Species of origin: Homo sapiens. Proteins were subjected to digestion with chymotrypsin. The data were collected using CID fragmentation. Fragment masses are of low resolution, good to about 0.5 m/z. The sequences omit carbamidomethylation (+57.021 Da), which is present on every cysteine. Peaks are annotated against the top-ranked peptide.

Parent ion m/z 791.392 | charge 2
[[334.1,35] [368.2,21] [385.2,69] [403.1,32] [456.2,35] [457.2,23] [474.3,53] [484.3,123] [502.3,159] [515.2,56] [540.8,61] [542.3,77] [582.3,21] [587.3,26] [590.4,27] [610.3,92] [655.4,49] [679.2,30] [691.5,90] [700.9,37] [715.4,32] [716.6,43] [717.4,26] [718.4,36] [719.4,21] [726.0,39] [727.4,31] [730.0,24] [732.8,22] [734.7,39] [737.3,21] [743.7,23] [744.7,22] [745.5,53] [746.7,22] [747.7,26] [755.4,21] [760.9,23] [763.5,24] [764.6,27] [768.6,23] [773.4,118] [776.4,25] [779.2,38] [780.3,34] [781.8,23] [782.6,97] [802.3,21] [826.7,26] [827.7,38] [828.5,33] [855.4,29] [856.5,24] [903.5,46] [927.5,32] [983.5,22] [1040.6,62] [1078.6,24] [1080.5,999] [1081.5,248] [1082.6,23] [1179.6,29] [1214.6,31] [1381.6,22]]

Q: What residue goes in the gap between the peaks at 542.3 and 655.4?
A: Observed difference: 113.1. Matching residue: leucine or isoleucine (L/I). Residue mass: 113.1.

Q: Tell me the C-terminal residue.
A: Leucine or isoleucine, written L/I.

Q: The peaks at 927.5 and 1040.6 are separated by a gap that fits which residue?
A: Difference 113.1, in line with leucine or isoleucine (L/I) (residue mass 113.1).

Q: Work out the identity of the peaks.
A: y5 (542.3), y6 (655.4), y8 (855.4), y9 (983.5), y10 (1080.5), y10++ (540.8), y11 (1179.6), y11++ (590.4), y13 (1381.6), y13++ (691.5), b4 (403.1), b5 (502.3), b7 (727.4), b9 (927.5), b10 (1040.6), b4-H2O (385.2), b5-H2O (484.3), a5 (474.3), parent-H2O++ (782.6), y10 isotope (1081.5)

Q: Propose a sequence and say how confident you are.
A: SLSDVPQAEISGEHL
Confidence: 0.99

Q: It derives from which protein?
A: Glypican-1 (GPC1, P35052), residues 45 to 59.

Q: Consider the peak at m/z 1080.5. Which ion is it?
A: m/z 1080.5 represents y10, namely the last 10 residues (PQAEISGEHL), charge 1+.

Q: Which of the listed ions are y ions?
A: y5, y6, y8, y9, y10, y11 and y13.